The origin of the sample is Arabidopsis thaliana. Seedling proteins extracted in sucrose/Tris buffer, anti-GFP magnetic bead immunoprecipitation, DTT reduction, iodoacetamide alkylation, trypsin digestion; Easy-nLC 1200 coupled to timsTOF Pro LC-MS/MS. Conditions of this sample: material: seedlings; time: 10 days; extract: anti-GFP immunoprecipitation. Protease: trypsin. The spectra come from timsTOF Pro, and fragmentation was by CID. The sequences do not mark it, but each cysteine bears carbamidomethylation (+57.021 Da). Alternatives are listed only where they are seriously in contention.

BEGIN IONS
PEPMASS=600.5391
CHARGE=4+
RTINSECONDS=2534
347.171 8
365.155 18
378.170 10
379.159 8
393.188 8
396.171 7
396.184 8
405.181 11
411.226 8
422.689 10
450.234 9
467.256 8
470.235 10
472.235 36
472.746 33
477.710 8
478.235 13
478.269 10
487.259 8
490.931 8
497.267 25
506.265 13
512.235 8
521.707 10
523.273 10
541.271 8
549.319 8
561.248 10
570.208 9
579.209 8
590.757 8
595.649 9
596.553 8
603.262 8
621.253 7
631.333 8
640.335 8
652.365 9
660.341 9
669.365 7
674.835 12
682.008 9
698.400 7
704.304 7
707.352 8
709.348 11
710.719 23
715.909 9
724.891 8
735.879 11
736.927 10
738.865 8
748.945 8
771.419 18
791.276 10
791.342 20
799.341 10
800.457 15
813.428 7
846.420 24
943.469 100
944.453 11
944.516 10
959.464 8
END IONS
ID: SHDPPSTSAATSGFIPWYHANR (confidence 0.60)
Precursor neutral mass: 2398.127 Da
Interpreted peaks: 497.267 [y4]; 660.341 [y5]; 846.420 [y6]; 943.469 [y7]; 472.235 [y7^2]; 405.181 [b8^2]; 603.262 [b6-H2O]; 704.304 [b7-H2O]; 791.342 [b8-H2O]; 396.171 [b8-H2O^2]; 561.248 [b12-H2O^2]; 470.235 [int. PPSTS]; 541.271 [int. PPSTSA]